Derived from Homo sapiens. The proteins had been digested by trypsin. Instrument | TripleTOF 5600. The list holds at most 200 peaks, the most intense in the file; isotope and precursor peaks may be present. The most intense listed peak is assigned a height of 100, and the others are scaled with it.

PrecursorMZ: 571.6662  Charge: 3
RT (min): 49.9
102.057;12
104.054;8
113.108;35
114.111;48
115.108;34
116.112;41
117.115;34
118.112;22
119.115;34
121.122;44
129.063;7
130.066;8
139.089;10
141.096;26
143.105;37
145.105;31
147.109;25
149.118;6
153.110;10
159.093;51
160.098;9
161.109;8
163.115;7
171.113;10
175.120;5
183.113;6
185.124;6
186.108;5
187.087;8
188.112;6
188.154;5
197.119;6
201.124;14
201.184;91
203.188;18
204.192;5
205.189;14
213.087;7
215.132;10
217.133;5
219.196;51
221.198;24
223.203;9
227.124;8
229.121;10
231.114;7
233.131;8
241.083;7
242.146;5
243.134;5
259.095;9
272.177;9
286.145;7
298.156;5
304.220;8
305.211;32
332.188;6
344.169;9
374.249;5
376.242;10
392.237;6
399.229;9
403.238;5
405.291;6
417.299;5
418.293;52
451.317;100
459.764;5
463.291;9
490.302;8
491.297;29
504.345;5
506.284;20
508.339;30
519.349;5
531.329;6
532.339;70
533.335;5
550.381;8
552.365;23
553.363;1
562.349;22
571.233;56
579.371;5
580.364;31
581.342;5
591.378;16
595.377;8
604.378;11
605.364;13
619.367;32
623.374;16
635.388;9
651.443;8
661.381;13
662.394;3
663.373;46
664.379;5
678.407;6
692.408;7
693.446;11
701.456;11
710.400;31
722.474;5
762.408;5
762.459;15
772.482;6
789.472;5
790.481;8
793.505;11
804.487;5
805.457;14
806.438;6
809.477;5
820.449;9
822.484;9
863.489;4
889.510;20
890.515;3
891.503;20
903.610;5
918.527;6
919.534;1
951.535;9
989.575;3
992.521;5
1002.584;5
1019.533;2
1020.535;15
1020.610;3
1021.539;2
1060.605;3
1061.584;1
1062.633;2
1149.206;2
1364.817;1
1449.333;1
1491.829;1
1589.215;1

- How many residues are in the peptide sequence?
  A total of 9 residues.

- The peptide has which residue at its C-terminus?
  Residue: lysine (K).

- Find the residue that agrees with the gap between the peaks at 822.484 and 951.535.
  The interval measures 129.051 and matches glutamate (E), residue mass 129.043.

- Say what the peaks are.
  m/z 451.317: y1+ +K(itraq8)
m/z 580.364: y2+ +E
m/z 693.446: y3+ +L
m/z 822.484: y4+ +E
m/z 951.535: y5+ +E
m/z 418.293: b1+ +(itraq8)-I
m/z 532.339: b2+ +N
m/z 663.373: b3+ +M
m/z 762.459: b4+ +V
m/z 891.503: b5+ +E
m/z 1020.535: b6+ +E
m/z 562.349: y2-H2O+
m/z 804.487: y4-H2O+
m/z 805.457: y4-NH3+
m/z 403.238: y4-NH3++
m/z 504.345: a2+
m/z 635.388: a3+
m/z 102.057: imm(E)
m/z 104.054: imm(M)
m/z 305.211: whole tag
m/z 113.108: reporter ion
m/z 114.111: reporter ion
m/z 115.108: reporter ion
m/z 116.112: reporter ion
m/z 117.115: reporter ion
m/z 118.112: reporter ion
m/z 119.115: reporter ion
m/z 121.122: reporter ion
m/z 664.379: b3+ M+1
m/z 1021.539: b6+ M+1

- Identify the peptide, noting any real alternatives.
  (itraq8)-INMVEELEK(itraq8)
ID confidence: 90%

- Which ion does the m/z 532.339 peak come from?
  That peak, m/z 532.339, is b2+: the first 2 residues (IN), charge 1+.

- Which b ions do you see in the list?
  b1, b2, b3, b4, b5 and b6.

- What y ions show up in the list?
  y1, y2, y3, y4 and y5.